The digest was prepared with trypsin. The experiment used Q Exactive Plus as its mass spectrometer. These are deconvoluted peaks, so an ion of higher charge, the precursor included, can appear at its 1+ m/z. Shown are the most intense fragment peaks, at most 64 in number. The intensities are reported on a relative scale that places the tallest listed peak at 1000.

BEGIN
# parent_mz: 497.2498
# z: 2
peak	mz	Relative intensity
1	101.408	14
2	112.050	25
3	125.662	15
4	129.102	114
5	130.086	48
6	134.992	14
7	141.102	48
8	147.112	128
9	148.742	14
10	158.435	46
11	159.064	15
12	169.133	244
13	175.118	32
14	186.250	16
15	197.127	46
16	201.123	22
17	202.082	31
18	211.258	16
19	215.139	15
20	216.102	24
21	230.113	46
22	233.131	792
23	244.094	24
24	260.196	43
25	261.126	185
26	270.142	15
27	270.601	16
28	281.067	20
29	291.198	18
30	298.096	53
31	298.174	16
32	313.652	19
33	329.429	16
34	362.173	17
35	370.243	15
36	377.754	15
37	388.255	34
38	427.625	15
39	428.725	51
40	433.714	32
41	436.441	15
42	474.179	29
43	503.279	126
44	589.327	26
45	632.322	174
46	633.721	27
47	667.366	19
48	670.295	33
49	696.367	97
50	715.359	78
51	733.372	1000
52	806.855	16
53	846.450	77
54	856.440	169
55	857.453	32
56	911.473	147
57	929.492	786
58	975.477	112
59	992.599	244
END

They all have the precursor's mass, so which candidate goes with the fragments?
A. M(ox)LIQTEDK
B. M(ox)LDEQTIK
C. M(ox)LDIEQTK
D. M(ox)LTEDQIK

D.

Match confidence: 99%
Peak identities:
mz,ion
129.10,y1-18
130.09,y1-17
147.11,y1
197.13,b2-64
215.14,internal LT
233.13,a2
244.09,internal DQ
260.20,y2
261.13,b2
298.17,b3-64
362.17,b3
370.24,y3-18
388.26,y3
474.18,internal TEDQ
503.28,y4
632.32,y5
715.36,y6-18
733.37,y6
846.45,y7